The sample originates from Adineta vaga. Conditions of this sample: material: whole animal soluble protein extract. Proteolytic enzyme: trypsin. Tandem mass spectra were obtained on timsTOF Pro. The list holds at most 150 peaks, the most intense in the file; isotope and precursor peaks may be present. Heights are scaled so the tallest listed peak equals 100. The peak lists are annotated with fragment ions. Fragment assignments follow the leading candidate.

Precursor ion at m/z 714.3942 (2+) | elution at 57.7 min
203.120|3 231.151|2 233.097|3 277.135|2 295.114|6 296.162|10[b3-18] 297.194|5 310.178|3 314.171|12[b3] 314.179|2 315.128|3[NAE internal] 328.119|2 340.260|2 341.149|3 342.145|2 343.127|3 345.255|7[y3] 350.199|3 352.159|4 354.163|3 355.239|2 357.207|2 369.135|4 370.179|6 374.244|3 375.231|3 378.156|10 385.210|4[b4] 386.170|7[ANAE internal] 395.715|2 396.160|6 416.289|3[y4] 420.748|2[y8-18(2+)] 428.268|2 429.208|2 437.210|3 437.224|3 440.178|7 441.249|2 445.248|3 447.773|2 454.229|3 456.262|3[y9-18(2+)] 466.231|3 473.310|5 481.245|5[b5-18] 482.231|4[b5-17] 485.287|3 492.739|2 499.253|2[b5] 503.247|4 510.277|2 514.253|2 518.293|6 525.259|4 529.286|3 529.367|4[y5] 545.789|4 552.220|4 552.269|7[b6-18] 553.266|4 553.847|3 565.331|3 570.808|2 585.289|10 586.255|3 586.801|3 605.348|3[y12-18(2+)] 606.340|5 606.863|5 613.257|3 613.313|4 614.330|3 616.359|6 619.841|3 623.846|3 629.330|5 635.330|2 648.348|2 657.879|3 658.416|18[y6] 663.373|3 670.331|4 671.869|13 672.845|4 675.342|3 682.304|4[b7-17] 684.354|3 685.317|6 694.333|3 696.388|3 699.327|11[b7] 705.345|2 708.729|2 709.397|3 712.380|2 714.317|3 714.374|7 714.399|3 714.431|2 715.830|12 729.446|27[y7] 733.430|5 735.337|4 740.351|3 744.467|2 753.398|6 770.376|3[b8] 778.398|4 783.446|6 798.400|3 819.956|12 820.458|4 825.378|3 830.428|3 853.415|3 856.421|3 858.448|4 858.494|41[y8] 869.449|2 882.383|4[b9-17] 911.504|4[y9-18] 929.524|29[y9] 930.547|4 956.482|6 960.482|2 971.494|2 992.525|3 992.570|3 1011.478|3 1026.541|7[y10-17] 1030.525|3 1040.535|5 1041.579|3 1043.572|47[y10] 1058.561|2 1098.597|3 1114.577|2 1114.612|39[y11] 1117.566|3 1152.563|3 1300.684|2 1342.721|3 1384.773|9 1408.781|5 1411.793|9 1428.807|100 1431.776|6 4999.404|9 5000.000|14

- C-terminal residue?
  K, lysine.

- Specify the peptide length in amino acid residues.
  Length: 14 residues.

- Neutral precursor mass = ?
  Subtract 1.00728 from the m/z and multiply the result by 2: 1426.774 Da.

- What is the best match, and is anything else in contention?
  EALANAEAELAVVK - 99%

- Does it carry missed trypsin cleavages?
  There are none.

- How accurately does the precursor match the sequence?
  The calculated m/z comes out at 714.3907, for an error of +5.0 ppm.